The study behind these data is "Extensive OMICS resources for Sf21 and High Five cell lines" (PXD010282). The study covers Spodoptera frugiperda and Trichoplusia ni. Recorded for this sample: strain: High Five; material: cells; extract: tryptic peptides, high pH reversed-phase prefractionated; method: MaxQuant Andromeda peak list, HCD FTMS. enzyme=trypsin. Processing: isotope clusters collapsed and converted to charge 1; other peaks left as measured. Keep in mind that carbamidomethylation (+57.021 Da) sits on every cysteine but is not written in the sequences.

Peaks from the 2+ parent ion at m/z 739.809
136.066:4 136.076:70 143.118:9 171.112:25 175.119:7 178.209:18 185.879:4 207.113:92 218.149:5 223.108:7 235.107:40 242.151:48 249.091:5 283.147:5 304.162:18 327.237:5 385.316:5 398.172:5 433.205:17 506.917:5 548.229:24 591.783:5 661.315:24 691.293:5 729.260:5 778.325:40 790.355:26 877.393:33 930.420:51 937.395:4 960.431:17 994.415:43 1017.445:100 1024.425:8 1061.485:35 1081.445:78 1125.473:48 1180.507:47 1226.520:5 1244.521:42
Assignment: SFYSGM(ox)EIDEER
Chance of being right: 0.99
Chemical formula: C62H91N15O25S | Bond coverage: 10 of 11 | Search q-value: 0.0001 | Species: Trichoplusia ni | Observed mass: 1477.603 Da
Peak labels:
- 136.08: imm(Y)
- 175.12: y1
- 207.11: a2
- 235.11: b2
- 304.16: y2
- 398.17: b3
- 433.21: y3
- 548.23: y4
- 661.32: y5
- 790.36: y6
- 930.42: y8-CH4SO
- 937.40: y7
- 994.42: y8
- 1017.45: y9-CH4SO
- 1081.45: y9
- 1180.51: y10-CH4SO
- 1244.52: y10